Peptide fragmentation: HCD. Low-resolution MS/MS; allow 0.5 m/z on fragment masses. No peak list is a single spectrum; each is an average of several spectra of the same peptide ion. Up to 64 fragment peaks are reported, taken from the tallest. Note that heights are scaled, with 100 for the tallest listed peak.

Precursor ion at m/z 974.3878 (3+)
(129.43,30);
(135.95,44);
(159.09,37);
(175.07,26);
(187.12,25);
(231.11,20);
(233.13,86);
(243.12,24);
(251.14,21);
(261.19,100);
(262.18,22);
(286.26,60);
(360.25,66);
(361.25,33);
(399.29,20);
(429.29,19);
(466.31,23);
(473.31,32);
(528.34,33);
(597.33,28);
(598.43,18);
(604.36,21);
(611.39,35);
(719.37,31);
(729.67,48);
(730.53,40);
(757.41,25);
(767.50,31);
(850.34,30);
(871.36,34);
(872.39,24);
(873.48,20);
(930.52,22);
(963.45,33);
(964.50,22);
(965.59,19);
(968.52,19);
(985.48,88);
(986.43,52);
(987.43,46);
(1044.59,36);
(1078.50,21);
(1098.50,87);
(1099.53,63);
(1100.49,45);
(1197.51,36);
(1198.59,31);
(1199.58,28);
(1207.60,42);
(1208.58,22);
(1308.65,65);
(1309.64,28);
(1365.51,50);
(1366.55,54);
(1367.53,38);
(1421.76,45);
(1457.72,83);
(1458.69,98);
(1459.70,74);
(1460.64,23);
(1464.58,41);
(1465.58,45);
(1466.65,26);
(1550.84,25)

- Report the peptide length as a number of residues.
  24 residues in total.

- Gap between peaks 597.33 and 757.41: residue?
  Difference 160.08, in line with cysteine (C) with carbamidomethylation (residue mass 160.03).

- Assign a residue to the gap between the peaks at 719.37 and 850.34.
  The spacing of 130.97 matches methionine (M), whose residue mass is 131.04.

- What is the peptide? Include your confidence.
  DYGHMDMLDDDGVPYVINNC(+57.02)MC(+57.02)MR [99%]

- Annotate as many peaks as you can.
  261.19 [b(2)-H2O]; 985.48 [y(7)]; 1098.50 [y(8)]; 1457.72 [y(11)]; 360.25 [b(6)²⁺]; 1308.65 [b(22)²⁺ or b(11)]; 1099.53 [y(8) isotope]; 986.43 [y(7) isotope]; 1365.51 [b(12)]; 1465.58 [b(13) isotope]; 1464.58 [b(13)]; 1197.51 [y(9)]; 871.36 [y(6)]; 963.45 [b(8)]; 473.31 [b(4)]; 1198.59 [y(9) isotope]; 719.37 [b(6)]; 850.34 [b(7)]; 597.33 [y(4)]; 175.07 [y(1)]; 757.41 [y(5)]; 872.39 [y(6) isotope]; 466.31 [y(3)]; 964.50 [b(8) isotope]; 1078.50 [b(9)]; 251.14 [a(2)]; 604.36 [b(5)]

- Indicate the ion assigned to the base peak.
  m/z 261.19, ion b(2)-H2O, the first 2 residues (DY), charge 1+ after loss of water.